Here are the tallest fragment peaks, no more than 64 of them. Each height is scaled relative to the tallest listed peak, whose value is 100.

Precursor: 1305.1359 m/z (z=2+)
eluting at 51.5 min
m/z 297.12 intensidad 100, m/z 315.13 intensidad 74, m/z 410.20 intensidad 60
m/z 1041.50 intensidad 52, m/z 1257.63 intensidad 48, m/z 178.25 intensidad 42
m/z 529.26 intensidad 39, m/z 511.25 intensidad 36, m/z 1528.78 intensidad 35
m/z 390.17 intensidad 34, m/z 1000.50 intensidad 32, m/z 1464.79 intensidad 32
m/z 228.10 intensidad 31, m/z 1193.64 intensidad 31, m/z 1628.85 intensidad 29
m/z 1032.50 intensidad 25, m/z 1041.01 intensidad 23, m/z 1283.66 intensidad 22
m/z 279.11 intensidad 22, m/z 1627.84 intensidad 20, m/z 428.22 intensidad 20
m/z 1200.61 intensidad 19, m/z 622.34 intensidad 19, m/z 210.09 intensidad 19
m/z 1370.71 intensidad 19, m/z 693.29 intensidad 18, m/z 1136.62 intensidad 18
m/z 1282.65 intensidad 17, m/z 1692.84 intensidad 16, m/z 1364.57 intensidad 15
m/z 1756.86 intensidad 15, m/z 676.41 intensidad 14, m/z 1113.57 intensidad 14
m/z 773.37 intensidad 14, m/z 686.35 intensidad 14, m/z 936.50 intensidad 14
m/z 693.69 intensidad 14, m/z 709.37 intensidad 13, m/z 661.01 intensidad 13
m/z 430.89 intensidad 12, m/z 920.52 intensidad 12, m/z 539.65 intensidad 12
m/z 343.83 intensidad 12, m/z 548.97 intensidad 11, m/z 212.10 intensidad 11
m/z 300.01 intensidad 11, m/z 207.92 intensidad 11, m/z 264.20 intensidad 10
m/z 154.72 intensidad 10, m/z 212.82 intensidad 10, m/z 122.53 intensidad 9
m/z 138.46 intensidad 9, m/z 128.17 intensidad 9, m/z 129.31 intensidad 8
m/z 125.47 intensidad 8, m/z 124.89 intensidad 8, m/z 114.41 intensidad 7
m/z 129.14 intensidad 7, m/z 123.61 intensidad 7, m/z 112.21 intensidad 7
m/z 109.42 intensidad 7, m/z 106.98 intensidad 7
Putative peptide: [+26.0157]-NSSLTPYEYGTIGSLLNSHLM[+15.9949]NR
Match confidence: 85%
Error: -0.7 ppm
Bonds covered: 12 of 22
Order taken from the database: N1-S2, P6-Y9, G10-T11, L16-N17, H19-R23
Peak annotations: b3-H2O = 297.12, b3 = 315.13, b4-H2O = 410.20, y18^2+i = 1041.50, y11 = 1257.63, b5 = 529.26, b5-H2O = 511.25, y14 = 1528.78, PYE internal = 390.17, y8 = 1000.50, y14-CH4SO = 1464.79, b2 = 228.10, y11-CH4SO = 1193.64, y18-NH3^2 = 1032.50, y18^2 = 1041.01, b4 = 428.22, y10 = 1200.61, y5-CH4SO = 622.34, b2-H2O = 210.09, y12 = 1370.71, y10-CH4SO = 1136.62, y9 = 1113.57, y6 = 773.37, y5 = 686.35, y8-CH4SO = 936.50, y6-CH4SO = 709.37

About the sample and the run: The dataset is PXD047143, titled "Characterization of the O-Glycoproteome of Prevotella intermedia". Species of origin: Prevotella intermedia ATCC 25611 = DSM 20706. Recorded for this sample: strain: ATCC 25611. The enzyme used for digestion was trypsin. MS instrument: Orbitrap Fusion Lumos.